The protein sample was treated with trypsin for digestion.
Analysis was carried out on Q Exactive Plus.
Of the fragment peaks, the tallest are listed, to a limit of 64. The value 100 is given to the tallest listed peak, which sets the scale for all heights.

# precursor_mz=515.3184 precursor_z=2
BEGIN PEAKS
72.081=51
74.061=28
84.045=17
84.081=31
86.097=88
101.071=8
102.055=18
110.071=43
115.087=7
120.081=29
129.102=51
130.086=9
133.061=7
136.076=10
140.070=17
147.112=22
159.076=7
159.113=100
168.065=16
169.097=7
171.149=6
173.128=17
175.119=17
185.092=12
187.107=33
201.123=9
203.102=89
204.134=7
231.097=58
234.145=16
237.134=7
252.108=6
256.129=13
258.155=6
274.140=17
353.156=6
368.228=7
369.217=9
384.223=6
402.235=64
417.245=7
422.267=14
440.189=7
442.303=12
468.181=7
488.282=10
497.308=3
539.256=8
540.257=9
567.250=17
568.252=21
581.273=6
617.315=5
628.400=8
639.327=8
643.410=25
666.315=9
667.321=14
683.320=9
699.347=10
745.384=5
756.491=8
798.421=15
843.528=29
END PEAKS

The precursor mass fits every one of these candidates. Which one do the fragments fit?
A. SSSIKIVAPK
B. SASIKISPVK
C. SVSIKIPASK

The answer is SVSIKIPASK, option C.

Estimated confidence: very strong
Matched peaks: 147.11 [y1]; 234.15 [y2]; 402.24 [y4]; 643.41 [y6]; 756.49 [y7]; 843.53 [y8]; 422.27 [y8++]; 187.11 [b2]; 274.14 [b3]; 628.40 [b6]; 129.10 [y1-H2O]; 130.09 [y1-NH3]; 384.22 [y4-H2O]; 169.10 [b2-H2O]; 256.13 [b3-H2O]; 369.22 [b4-H2O]; 497.31 [b5-H2O]; 159.11 [a2]; 159.08 [internal AS]; 173.13 [internal SI-CO]; 201.12 [internal SI]; 442.30 [internal SIKI]; 72.08 [imm. V]; 84.08 [imm. K-NH3]; 86.10 [imm. L/I]